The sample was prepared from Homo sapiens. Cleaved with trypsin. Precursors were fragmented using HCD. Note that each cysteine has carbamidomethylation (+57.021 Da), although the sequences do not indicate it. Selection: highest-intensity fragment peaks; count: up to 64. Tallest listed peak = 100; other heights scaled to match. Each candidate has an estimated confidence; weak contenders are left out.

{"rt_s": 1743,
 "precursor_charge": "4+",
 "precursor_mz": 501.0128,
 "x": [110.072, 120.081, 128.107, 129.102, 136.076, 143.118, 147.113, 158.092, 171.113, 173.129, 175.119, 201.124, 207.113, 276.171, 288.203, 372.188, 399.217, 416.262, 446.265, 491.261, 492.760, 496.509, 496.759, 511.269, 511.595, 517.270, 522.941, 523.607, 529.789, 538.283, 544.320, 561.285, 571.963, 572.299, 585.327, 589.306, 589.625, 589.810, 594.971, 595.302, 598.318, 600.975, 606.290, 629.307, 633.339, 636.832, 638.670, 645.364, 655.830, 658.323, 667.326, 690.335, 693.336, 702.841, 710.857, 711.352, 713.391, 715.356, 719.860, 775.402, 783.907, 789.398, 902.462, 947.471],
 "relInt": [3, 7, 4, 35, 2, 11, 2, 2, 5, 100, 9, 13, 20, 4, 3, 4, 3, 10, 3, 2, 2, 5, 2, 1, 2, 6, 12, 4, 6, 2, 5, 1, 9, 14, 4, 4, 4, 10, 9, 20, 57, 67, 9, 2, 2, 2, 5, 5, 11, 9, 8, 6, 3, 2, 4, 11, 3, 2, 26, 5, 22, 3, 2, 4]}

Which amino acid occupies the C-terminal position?
Arginine, R.

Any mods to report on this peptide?
No, there is none to report.

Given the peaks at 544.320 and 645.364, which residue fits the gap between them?
Gap 101.044: threonine (T), residue mass 101.048.

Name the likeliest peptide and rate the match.
1) SLSFKQDHRQETQQLR | 0.99

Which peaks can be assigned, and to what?
175.12 [y1], 288.20 [y2], 416.26 [y3], 544.32 [y4], 645.36 [y5], 902.46 [y7], 529.79 [y8^2], 598.32 [y9^2], 399.22 [y9^3], 655.83 [y10^2], 719.86 [y11^2], 783.91 [y12^2], 522.94 [y12^3], 571.96 [y13^3], 600.98 [y14^3], 638.67 [y15^3], 201.12 [b2], 158.09 [y1-NH3], 589.81 [y9-NH3^2], 710.86 [y11-H2O^2], 711.35 [y11-NH3^2], 775.40 [y12-NH3^2], 173.13 [a2], 496.51 [parent-H2O^4], 496.76 [parent-NH3^4], 276.17 [internal FK], 372.19 [internal KQD], 491.26 [internal SFKQ], 110.07 [immonium H], 120.08 [immonium F], 572.30 [y13^3 iso1]

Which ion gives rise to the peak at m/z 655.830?
The ion y10^2 accounts for m/z 655.830: the last 10 residues (DHRQETQQLR), charge 2+.

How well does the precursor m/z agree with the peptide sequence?
Error +1.7 ppm vs. calculated m/z 501.0120.